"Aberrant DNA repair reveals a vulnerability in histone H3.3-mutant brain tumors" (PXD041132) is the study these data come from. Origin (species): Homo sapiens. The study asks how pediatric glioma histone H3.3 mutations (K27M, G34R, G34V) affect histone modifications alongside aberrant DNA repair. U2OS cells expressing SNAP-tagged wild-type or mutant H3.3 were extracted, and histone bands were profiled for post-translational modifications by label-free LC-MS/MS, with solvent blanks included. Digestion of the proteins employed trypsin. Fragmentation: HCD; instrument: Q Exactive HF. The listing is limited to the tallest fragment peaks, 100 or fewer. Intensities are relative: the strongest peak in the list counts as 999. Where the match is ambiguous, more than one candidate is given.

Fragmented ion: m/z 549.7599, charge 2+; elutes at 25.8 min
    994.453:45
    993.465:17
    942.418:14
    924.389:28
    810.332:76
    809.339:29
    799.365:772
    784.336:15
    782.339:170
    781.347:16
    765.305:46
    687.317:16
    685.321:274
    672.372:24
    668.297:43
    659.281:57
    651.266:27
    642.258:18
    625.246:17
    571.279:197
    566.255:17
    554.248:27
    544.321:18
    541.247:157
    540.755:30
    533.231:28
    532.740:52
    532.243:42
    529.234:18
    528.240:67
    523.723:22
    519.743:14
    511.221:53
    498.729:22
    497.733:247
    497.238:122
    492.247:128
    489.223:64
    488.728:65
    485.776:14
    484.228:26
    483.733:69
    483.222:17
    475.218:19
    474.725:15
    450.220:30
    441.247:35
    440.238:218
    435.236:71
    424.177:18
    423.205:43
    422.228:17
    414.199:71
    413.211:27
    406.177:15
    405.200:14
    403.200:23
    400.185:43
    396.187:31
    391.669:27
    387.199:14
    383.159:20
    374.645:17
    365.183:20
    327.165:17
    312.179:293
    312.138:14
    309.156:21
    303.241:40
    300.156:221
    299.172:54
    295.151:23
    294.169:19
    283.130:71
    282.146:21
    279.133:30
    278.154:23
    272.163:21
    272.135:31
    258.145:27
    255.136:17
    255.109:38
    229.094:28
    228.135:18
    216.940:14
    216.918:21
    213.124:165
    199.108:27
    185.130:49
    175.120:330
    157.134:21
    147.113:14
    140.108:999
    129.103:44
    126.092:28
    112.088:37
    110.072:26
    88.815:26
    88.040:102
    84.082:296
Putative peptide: DK[Propionyl]NNMQHR
ID confidence: strong, 90%
Chemical formula: C43H71N17O15S; Calculated mass: 1097.5036 Da; Error: +1.5 ppm; Cleavages seen: 7 of 7; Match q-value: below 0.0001; Protein match: Heterogeneous nuclear ribonucleoprotein H3 (HNRNPH3, P31942); Organism: Homo sapiens; Order taken from the database: none
Assigned peaks: 799.365 y6+; 175.120 y1+; 312.179 y2+; 685.321 y5+; 300.156 b2+; 440.238 y3+; 571.279 y4+; 782.339 y6-NH3+; 541.247 prec-NH3++; 492.247 y7++; 88.040 a1+; 283.130 b2-NH3+; 414.199 b3+; 483.733 y7-NH3++; 528.240 b4+; 659.281 b5+; 299.172 int(K[Propionyl]N); 511.221 b4-NH3+; 668.297 y5-NH3+; 400.185 y6++; 112.088 Imm-R-NH3; 396.187 b3-H2O+; 540.755 prec-H2O++; 229.094 int(NN); 391.669 y6-NH3++; 554.248 y4-NH3+; 110.072 Imm-H; 295.151 y2-NH3+; 272.163 a2+; 282.146 b2-H2O+; 294.169 y2-H2O+; 642.258 b5-NH3+; 422.228 y3-H2O+